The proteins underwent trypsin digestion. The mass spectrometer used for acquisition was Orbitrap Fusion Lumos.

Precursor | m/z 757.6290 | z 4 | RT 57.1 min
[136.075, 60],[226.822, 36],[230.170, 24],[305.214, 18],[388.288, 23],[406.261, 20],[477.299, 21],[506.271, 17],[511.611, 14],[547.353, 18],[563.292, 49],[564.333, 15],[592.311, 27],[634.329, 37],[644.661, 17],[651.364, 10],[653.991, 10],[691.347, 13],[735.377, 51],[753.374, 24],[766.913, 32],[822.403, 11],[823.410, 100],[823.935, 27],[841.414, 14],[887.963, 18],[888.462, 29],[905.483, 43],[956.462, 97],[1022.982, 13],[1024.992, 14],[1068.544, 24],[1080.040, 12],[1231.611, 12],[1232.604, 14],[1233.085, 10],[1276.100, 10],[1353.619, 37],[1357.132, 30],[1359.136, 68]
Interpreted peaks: none
Peptide: no peptide assigned
Observed mass: 3026.487 Da